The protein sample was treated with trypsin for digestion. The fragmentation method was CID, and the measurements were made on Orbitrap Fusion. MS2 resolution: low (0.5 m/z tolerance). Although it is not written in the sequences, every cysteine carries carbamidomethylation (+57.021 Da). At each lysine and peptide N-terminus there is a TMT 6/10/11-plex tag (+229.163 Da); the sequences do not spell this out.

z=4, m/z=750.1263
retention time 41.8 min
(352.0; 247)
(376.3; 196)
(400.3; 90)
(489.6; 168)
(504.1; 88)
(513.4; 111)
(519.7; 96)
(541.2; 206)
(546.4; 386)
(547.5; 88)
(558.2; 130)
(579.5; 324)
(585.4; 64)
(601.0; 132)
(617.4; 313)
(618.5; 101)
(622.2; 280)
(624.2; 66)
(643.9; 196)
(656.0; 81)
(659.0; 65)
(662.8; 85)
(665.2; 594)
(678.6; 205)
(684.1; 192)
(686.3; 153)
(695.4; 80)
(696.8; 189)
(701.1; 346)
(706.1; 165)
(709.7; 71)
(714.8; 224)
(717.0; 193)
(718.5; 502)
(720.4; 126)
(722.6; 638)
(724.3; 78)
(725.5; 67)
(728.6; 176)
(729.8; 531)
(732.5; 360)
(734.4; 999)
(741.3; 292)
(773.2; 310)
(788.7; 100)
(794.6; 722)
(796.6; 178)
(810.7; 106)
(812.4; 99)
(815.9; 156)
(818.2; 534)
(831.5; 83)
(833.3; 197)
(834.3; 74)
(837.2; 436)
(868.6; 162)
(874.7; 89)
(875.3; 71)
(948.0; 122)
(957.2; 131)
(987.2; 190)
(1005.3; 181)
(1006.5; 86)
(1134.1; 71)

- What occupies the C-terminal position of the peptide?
  Lysine, K.

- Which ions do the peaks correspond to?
  376.3 -> y1+ | 546.4 -> y3+ | 617.4 -> y4+ | 732.5 -> y5+ | 678.6 -> b8++ | 868.6 -> b11++ | 579.5 -> b11+++ | 665.2 -> b13+++ | 722.6 -> b15+++ | 794.6 -> b17+++ | 818.2 -> b18+++ | 837.2 -> b19+++ | 547.5 -> y3+ isotope | 618.5 -> y4+ isotope

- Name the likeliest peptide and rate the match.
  {"KDQGGYTM[Oxidation]HQDQEGDTDAGLK": "99%"}

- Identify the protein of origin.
  Microtubule-associated protein tau (MAPT, P10636), residues 24 to 44.

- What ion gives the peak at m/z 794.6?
  The peak at m/z 794.6 is assigned to b17+++, which represents the first 17 residues (KDQGGYTMHQDQEGDTD), charge 3+.

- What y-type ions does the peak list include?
  y1, y3, y4 and y5.